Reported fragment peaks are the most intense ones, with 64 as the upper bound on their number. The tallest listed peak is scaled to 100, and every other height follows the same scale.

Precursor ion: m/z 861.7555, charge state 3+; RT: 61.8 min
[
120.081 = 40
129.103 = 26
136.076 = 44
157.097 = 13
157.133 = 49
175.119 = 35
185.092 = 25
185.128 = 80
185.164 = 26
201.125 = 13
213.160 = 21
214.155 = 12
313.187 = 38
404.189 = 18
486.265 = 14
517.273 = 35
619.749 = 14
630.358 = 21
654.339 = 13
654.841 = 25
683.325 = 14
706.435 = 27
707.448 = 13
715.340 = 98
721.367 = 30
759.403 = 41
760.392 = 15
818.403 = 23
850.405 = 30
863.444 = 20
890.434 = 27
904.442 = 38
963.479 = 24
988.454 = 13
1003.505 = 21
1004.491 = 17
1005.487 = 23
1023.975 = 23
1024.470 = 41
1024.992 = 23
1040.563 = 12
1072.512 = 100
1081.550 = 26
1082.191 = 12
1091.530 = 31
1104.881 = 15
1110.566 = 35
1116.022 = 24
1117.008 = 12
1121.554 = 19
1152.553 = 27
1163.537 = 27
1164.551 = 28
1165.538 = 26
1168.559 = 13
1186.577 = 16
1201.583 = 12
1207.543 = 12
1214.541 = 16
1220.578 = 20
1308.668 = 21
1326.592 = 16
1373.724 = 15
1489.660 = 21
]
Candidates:
1) ALAPSPPAEFIYYC[+57.0215]VDEDELKR	99%
Molecular formula: C117H175N27O37S
Intensity explained: 36%
Backbone bonds with an ion: 11 of 21
Neutral mass: 2582.245 Da
Annotated peaks: 175.119 y1+, 904.442 y7+, 1003.505 y8+, 1163.537 y9+, 1326.592 y10+, 1489.660 y11+, 1023.975 y16++, 1072.512 y17++, 1116.022 y18++, 1164.551 y19++, 185.128 b2+, 963.479 b10-H2O+, 157.133 a2+, 120.081 immonium F, 136.076 immonium Y, 1024.470 y16++ M+1

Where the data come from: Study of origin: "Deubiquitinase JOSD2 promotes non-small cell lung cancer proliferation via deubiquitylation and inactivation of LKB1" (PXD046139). Sample from Homo sapiens. The study asks how the deubiquitinase JOSD2 promotes non-small cell lung cancer growth, and it identifies LKB1 as a substrate whose kinase activity JOSD2 suppresses. Sample conditions: material: cell lysate affinity pull-down. Digestion: trypsin. Mass spectrometer Q Exactive Plus, fragmentation HCD.